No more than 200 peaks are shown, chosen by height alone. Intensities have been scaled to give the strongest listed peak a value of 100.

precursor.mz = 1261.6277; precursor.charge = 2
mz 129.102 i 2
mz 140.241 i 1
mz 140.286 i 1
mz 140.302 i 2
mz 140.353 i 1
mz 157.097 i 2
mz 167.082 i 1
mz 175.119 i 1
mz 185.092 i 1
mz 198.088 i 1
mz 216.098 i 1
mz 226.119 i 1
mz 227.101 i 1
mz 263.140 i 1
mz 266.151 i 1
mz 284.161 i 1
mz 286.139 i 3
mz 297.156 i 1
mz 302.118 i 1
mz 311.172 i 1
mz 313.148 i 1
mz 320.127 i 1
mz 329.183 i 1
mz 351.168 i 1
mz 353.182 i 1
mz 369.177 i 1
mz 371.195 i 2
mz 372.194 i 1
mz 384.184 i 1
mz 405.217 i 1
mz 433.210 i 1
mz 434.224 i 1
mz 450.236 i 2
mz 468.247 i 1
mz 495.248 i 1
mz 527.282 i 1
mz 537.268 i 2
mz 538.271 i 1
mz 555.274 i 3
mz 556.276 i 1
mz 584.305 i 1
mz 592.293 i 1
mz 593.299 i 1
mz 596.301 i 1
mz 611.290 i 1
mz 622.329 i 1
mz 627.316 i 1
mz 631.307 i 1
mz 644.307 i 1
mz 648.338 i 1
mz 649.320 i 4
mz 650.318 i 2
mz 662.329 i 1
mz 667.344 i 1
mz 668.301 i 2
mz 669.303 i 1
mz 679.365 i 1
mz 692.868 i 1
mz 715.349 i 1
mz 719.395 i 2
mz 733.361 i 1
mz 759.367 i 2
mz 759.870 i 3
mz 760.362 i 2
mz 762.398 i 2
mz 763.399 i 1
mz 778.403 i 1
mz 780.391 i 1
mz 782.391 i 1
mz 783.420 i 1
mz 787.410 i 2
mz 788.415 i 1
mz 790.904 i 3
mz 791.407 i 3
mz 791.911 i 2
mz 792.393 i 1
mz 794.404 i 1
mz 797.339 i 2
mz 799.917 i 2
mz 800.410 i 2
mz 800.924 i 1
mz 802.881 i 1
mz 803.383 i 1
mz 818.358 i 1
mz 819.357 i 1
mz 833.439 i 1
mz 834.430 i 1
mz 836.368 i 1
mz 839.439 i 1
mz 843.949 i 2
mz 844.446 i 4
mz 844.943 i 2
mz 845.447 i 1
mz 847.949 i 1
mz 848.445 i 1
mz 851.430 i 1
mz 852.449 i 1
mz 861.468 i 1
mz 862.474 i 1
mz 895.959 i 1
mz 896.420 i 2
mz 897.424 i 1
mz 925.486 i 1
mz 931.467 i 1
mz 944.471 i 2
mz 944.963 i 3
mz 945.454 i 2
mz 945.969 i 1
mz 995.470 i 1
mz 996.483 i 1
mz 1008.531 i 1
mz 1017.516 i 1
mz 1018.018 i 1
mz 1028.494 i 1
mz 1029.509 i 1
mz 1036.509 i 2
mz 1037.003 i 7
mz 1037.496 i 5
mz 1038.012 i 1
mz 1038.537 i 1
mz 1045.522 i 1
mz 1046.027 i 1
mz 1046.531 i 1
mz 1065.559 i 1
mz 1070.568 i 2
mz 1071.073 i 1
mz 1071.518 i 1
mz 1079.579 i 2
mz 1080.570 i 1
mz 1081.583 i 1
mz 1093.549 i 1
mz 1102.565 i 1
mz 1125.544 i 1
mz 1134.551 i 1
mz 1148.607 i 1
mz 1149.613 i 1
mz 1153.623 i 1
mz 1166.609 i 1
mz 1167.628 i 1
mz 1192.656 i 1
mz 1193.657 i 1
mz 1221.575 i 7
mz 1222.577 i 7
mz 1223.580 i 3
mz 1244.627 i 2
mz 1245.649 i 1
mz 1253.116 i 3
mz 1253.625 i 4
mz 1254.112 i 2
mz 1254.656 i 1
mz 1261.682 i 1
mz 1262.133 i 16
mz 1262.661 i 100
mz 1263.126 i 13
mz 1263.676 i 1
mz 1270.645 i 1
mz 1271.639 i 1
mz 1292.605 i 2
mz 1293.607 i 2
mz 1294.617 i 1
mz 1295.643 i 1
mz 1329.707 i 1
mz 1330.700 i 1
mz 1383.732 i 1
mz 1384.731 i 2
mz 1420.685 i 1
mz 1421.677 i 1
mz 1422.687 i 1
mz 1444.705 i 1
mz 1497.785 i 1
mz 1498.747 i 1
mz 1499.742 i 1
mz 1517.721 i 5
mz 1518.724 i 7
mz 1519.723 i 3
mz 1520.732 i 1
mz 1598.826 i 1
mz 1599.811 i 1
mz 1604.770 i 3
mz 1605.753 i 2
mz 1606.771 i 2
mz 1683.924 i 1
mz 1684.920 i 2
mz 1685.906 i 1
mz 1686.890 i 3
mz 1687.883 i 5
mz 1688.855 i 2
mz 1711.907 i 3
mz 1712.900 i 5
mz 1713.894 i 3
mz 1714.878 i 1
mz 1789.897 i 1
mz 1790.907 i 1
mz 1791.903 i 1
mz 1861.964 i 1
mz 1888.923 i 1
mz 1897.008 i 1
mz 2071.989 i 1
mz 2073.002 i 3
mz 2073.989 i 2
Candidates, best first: {"MSTLGTAACPPYHIAFVIGGTSAEK": "strong, 90%"}
Chemical formula: C112H176N28O34S2
Explained intensity: 20%
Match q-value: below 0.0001
Organism: Akkermansia muciniphila
Precursor neutral mass: 2521.241 Da
Residues the ladder does not order: M1-T3, G5-A7, P10-Y12, G20-T21, S22-K25
Ions assigned: 129.10 = y1-H2O, 198.09 = int. GGT-H2O, 216.10 = int. GGT, 302.12 = b3-H2O, 320.13 = b3, 329.18 = y3-H2O, 405.22 = a4, 433.21 = b4, 434.22 = y4, 592.29 = y6, 593.30 = y6 isotope, 631.31 = y7-H2O, 644.31 = b7-H2O, 649.32 = y7, 650.32 = y7 isotope, 662.33 = b7, 715.35 = b8-H2O, 733.36 = b8, 762.40 = y8, 763.40 = y8 isotope, 818.36 = b9-H2O, 819.36 = b9-H2O isotope, 836.37 = b9, 843.95 = y16++, 844.45 = y9-NH3, 845.45 = y9-NH3 isotope, 861.47 = y9, 862.47 = y9 isotope, 1008.53 = y10, 1036.51 = y21-H2O++, 1037.00 = y21-NH3++, 1037.50 = y21-NH3++ isotope, 1045.52 = y21++, 1046.03 = y21++ isotope, 1046.53 = y21++ 2nd isotope, 1079.58 = y11, 1093.55 = y22-NH3++, 1192.66 = y12, 1193.66 = y12 isotope, 1253.12 = prec-NH3++, 1253.63 = prec-NH3++ isotope, 1329.71 = y13, 1330.70 = y13 isotope, 1686.89 = y16, 1687.88 = y16 isotope, 1789.90 = y17, 1790.91 = y17 isotope, 1791.90 = y17 2nd isotope, 2071.99 = y21-H2O, 2073.00 = y21-NH3, 2073.99 = y21-NH3 isotope
Looks chimeric with: GVEFPTRPGESLINTIPSPSVSPGAAPEVVESNYER, charge 3, m/z 1261.64; its peaks: 157.10 = b2, 175.12 = y1, 286.14 = b3, 668.30 = y5, 787.41 = b7, 797.34 = y6, 1221.58 = y10, 1270.65 = b12, 1383.73 = b13, 1517.72 = y14, 1598.83 = b15, 1711.91 = b16

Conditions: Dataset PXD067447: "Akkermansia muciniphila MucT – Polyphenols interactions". Taxonomy: Akkermansia muciniphila ATCC BAA-835. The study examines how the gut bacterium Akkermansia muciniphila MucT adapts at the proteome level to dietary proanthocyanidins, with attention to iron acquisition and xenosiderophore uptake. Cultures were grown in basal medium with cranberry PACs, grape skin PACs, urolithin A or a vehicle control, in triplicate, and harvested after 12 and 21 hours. Protein digestion was performed with trypsin. Instrument = Orbitrap Exploris 480; fragmentation = HCD.